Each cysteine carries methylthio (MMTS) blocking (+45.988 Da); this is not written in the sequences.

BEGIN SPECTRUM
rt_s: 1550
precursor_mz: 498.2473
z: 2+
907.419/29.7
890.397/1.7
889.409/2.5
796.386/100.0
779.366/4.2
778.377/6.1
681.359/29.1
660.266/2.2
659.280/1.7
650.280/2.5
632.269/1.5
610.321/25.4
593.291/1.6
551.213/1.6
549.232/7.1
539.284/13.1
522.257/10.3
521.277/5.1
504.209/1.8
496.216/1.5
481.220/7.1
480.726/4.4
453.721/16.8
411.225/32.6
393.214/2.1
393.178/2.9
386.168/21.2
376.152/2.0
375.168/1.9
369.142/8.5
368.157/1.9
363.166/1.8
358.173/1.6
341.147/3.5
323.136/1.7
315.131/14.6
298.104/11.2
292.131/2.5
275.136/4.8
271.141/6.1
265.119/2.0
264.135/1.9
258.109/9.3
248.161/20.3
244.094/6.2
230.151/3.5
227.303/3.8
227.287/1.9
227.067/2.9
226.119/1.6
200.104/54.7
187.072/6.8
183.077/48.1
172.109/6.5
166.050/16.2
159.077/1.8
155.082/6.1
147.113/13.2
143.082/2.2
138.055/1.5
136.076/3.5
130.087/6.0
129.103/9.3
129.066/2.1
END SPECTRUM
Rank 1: AQDAAQYTK 0.90
Mods: none | Elemental formula: C42H66N12O16 | Calculated mass: 994.4720 Da | Observed mass: 994.480 Da | Residues whose order the peaks leave open: A1-Q2
Fragment assignments: y1 147.113 | y2 248.161 | y3 411.225 | y4 539.284 | y5 610.321 | y6 681.359 | y7 796.386 | b2 200.104 | b3 315.131 | b4 386.168 | y1-H2O 129.103 | y1-NH3 130.087 | y2-H2O 230.151 | y3-H2O 393.214 | y4-H2O 521.277 | y4-NH3 522.257 | y5-NH3 593.291 | y7-H2O 778.377 | y7-NH3 779.366 | y8-NH3 907.419 | y8-H2O++ 453.721 | b2-NH3 183.077 | b3-NH3 298.104 | b4-H2O 368.157 | b4-NH3 369.142 | a2 172.109 | a4 358.173 | internal AA 143.082 | internal DA-CO 159.077 | internal DA 187.072 | internal QD 244.094 | internal DAA 258.109 | internal QY-CO 264.135 | internal YT 265.119 | internal AAQ 271.141 | internal QY 292.131 | internal AQY 363.166 | internal QYT-H2O 375.168 | internal QYT 393.178 | Imm-Y 136.076

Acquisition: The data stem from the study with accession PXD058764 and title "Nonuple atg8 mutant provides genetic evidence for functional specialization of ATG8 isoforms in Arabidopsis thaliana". Species sampled: Arabidopsis thaliana. Sample details: strain: Col-0; material: seedlings, 7-day-old; extract: streptavidin pull-down of biotinylated proteins, on-bead trypsin digest. The digestion used trypsin. Recorded with HCD fragmentation (instrument: Orbitrap Exploris 480).